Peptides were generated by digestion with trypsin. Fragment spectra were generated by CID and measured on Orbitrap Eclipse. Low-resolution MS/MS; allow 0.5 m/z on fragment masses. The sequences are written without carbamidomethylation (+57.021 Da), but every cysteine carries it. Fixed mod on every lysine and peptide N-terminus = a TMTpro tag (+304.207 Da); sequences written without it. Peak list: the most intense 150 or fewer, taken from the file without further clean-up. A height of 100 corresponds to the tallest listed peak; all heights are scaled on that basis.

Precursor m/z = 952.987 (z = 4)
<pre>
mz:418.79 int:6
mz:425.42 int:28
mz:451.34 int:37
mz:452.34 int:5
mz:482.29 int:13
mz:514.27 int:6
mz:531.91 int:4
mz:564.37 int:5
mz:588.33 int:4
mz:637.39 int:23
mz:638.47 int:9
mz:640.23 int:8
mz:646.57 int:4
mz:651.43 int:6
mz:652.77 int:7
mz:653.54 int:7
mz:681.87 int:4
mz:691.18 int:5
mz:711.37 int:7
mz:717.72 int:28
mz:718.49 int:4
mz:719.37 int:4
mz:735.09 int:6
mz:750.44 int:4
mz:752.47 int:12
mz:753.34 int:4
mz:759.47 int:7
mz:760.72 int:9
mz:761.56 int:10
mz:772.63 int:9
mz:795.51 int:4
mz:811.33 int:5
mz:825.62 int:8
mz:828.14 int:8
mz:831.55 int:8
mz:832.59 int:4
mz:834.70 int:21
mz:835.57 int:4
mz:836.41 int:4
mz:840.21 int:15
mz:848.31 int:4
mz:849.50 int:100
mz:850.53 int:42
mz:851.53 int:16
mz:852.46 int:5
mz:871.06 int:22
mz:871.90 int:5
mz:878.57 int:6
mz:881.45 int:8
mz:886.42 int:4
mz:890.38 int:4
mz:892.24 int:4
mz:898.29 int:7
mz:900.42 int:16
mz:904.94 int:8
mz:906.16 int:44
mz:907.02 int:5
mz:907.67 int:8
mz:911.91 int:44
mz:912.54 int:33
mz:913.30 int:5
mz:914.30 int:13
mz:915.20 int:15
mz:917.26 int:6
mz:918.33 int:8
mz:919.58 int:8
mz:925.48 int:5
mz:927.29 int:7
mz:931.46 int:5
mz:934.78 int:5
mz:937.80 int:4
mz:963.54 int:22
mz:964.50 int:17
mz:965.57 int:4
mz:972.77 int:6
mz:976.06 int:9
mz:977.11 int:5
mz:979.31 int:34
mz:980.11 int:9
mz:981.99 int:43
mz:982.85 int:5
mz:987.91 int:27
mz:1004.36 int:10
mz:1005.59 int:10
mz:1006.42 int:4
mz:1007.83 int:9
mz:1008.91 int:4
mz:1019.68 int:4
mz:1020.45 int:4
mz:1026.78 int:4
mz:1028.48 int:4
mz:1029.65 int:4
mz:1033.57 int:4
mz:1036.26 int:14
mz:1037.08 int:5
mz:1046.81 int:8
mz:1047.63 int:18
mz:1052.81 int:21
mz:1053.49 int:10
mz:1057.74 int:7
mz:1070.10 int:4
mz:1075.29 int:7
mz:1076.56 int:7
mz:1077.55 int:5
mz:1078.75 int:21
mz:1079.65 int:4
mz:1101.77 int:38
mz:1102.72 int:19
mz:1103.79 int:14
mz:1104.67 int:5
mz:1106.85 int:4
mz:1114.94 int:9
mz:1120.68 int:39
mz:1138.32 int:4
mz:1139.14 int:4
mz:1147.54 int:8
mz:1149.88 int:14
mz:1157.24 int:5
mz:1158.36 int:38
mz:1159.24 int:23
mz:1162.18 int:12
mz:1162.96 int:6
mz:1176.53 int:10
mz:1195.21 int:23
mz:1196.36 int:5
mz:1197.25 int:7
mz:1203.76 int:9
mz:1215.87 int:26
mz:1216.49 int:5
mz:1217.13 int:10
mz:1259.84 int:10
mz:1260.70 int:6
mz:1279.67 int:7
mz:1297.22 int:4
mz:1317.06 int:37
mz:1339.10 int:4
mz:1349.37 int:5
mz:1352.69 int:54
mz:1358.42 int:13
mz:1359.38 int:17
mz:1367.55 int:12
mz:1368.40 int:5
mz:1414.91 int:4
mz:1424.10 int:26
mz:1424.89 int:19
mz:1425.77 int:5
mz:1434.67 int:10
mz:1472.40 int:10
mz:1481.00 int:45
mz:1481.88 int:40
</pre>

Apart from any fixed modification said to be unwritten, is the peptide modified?
None to report.

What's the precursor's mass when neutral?
Mass (neutral) 3807.919 Da, computed as (m/z − 1.00728) × 4.

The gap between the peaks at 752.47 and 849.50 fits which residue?
A gap of 97.03 fits proline (P), residue mass 97.05.

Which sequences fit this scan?
VKPEELESFCEGGMLDSDTLNPDWK
Chance of being right: 99%

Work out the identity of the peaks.
451.34,y1
637.39,y2
752.47,y3
849.50,y4
425.42,y4²⁺
963.54,y5
482.29,y5²⁺
1076.56,y6
717.72,b7²⁺
834.70,b9²⁺
979.31,b11²⁺
1007.83,b12²⁺
1036.26,b13²⁺
1101.77,b14²⁺
1158.36,b15²⁺
1215.87,b16²⁺
1317.06,b18²⁺
1367.55,b19²⁺
1424.10,b20²⁺
1481.00,b21²⁺
831.55,y4-H2O
1358.42,b19-H2O²⁺
452.34,y1 isotope
638.47,y2 isotope
753.34,y3 isotope
832.59,y4-H2O isotope
850.53,y4 isotope
1077.55,y6 isotope